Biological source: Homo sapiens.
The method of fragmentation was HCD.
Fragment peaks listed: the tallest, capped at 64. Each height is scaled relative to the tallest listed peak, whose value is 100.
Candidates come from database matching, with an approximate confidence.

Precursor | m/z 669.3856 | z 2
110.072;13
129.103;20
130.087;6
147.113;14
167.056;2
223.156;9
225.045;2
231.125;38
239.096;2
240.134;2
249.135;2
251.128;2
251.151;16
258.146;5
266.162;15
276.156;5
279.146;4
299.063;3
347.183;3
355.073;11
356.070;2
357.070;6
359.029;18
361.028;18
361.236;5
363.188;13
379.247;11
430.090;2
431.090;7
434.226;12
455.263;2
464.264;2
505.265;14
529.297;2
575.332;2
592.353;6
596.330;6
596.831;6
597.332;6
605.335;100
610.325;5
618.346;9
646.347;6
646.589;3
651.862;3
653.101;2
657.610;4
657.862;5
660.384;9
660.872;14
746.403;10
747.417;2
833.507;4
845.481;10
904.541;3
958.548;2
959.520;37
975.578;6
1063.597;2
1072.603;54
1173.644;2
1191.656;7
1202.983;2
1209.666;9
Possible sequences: {"KHLNVQIAASEK": 0.99}
Share of listed intensity explained: 74%; Bonds covered: 11 of 11; Source protein: Voltage-dependent L-type calcium channel subunit beta-1 (CACNB1, Q02641); Order not shown by the fragments: none
Peak annotations:
110.072;13 (immonium H)
129.103;20 (y1-H2O)
130.087;6 (y1-NH3)
147.113;14 (y1)
167.056;2 (?)
223.156;9 (int HL-CO)
225.045;2 (?)
231.125;38 (?)
239.096;2 (?)
240.134;2 (?)
249.135;2 (b2-NH3)
251.128;2 (?)
251.151;16 (int HL)
258.146;5 (y2-H2O)
266.162;15 (b2)
276.156;5 (y2)
279.146;4 (?)
299.063;3 (?)
347.183;3 (?)
355.073;11 (?)
356.070;2 (?)
357.070;6 (?)
359.029;18 (?)
361.028;18 (?)
361.236;5 (b3-H2O)
363.188;13 (y3)
379.247;11 (b3)
430.090;2 (?)
431.090;7 (?)
434.226;12 (y4)
455.263;2 (int LNVQ)
464.264;2 (int HLNV)
505.265;14 (y5)
529.297;2 (?)
575.332;2 (b5-NH3)
592.353;6 (?)
596.330;6 (b11++)
596.831;6 (b11++ isotope)
597.332;6 (b11++ 2nd isotope)
605.335;100 (y11++)
610.325;5 (?)
618.346;9 (y6)
646.347;6 (?)
646.589;3 (?)
651.862;3 (?)
653.101;2 (?)
657.610;4 (?)
657.862;5 (?)
660.384;9 (p-H2O++)
660.872;14 (p-NH3++)
746.403;10 (y7)
747.417;2 (?)
833.507;4 (b7)
845.481;10 (y8)
904.541;3 (b8)
958.548;2 (b9-NH3)
959.520;37 (y9)
975.578;6 (b9)
1063.597;2 (?)
1072.603;54 (y10)
1173.644;2 (b11-H2O)
1191.656;7 (b11)
1202.983;2 (?)
1209.666;9 (y11)